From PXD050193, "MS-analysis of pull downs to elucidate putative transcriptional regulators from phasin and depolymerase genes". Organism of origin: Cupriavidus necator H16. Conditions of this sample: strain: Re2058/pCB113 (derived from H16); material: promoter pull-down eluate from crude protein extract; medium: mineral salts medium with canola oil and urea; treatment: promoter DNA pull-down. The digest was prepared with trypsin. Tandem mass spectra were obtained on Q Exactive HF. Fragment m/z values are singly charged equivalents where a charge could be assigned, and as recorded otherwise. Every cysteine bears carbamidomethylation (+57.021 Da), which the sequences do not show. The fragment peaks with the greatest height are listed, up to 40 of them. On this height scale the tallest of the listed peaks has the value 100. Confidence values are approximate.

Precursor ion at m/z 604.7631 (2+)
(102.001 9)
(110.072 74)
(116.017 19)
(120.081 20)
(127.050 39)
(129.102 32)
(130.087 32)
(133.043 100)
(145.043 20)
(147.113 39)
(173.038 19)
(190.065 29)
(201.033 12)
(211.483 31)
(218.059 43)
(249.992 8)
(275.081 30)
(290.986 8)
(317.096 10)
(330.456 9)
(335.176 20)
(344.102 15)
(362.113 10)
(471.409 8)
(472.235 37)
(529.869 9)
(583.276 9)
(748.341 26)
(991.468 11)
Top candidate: CGGSVFEHGMK
Confidence in the match: 0.99
Chemical formula: C50H77N15O16S2
Calculated monoisotopic mass: 1207.5114 Da
Precursor error: +0.2 ppm
Matched intensity: 71%
Bonds covered: 7 of 10
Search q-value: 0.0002
Protein's organism: Cupriavidus necator
Observed mass: 1207.512 Da
Order not shown by the fragments: C1-G2, F6-E7, G9-M10
Interpreted peaks: 133.043 a1, 110.072 immonium H, 218.059 b2, 147.113 y1, 472.235 y4, 130.087 y1-NH3, 129.102 y1-H2O, 275.081 b3, 190.065 a2, 748.341 y6, 335.176 y3, 120.081 immonium F, 344.102 b4-H2O, 991.468 y9, 362.113 b4